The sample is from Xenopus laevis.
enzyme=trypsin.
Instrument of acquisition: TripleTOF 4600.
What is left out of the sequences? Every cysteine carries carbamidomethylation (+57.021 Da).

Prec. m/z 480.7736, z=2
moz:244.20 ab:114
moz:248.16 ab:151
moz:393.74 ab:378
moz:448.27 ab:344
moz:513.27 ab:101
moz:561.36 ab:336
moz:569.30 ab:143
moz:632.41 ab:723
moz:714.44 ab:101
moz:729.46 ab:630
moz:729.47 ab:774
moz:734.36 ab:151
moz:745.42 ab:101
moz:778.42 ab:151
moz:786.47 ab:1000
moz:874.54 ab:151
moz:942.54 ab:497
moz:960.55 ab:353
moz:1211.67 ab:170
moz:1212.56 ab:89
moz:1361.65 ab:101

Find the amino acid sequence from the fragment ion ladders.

Precursor m/z = 480.7736, charge = 2+, neutral mass = 959.533 Da.

Reading the y ions from the C-terminus, with water plus a proton (19.018) as the start:
y2 248.16: +229.14 = possibly K + T
y4 448.27: +200.11 = possibly L/I + S, or T + V
y5 561.36: +113.09 = L/I
y6 632.41: +71.05 = A
y7 729.46: +97.05 = P
y8 786.47: +57.01 = G
Last y -> MH+ (whole peptide): 174.07 = possibly S + S

These steps get as far as [174.07 Da]GPAL[200.11 Da][229.14 Da], leaving the gaps open. Each L may be isoleucine.

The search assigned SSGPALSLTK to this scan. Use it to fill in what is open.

- SS: calculated 174.064, observed 174.07
- SL: calculated 200.116, observed 200.11
- TK: calculated 229.143, observed 229.14
The whole peptide comes to 959.529 Da, against 959.533 measured.

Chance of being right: 99%
Fragment assignments: y8 at 786.47 | y6 at 632.41 | y7 at 729.46 | y8(2+) at 393.74 | y4 at 448.27 | y5 at 561.36 | y2 at 248.16 | b6 at 513.27